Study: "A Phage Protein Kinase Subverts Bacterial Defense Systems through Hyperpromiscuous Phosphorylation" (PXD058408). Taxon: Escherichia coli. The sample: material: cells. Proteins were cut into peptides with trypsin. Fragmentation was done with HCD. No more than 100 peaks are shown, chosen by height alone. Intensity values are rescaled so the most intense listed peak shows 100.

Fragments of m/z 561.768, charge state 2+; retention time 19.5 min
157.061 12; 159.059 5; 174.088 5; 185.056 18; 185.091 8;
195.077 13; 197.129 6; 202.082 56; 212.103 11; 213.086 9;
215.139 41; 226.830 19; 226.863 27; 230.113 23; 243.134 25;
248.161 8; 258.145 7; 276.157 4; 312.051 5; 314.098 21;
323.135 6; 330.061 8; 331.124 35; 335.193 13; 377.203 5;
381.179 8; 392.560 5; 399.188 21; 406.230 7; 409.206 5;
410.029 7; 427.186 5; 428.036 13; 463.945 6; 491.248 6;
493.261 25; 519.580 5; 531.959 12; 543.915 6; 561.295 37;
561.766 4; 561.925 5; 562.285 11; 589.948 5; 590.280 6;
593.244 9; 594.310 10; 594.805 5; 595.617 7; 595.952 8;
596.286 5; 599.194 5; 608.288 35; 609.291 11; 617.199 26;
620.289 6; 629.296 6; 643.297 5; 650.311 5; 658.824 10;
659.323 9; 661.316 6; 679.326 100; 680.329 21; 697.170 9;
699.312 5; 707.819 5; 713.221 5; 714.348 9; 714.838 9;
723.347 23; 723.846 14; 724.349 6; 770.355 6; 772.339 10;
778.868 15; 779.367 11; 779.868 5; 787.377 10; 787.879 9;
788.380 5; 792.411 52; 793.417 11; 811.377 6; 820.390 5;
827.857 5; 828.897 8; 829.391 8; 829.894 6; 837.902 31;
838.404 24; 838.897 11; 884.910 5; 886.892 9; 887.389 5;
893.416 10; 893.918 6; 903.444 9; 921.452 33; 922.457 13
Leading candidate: SNELADSASTK
Assignment confidence: near certain, 99%
Not ruled out: none
Formula: C44H75N13O21; Matched intensity: 38%; Cleavages seen: 8 of 10; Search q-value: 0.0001
Peaks accounted for: 679.33 (y7), 202.08 (b2), 792.41 (y8), 331.12 (b3), 608.29 (y6), 921.45 (y9), 493.26 (y5), 314.10 (b3-NH3), 680.33 (y7 13C), 185.06 (b2-NH3), 335.19 (y3), 922.46 (y9 13C), 793.42 (y8 13C), 609.29 (y6 13C), 903.44 (y9-H2O), 248.16 (y2), 406.23 (y4), 590.28 (y6-H2O), 661.32 (y7-H2O), 427.19 (b4-NH3), 174.09 (a2), 561.77 (precursor 2+)